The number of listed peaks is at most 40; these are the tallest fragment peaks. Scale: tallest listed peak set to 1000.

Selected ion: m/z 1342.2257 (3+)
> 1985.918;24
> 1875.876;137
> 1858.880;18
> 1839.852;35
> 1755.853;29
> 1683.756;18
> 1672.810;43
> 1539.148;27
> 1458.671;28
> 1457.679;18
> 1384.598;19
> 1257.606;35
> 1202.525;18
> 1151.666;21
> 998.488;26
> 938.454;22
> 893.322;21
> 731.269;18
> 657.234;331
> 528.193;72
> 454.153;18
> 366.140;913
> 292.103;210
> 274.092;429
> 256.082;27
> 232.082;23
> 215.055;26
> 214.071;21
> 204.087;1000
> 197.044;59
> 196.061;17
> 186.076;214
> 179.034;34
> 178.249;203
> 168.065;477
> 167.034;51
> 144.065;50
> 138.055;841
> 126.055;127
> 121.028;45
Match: unknown
Observed mass: 4023.655 Da

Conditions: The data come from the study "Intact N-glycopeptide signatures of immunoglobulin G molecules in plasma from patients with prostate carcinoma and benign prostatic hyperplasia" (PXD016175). Sample: Homo sapiens. Conditions of this sample: material: blood plasma, purified IgG; clinical group: prostate carcinoma; extract: HILIC N-glycopeptide enrichment. Digested with trypsin. Fragment spectra were generated by HCD and measured on Orbitrap Fusion Lumos.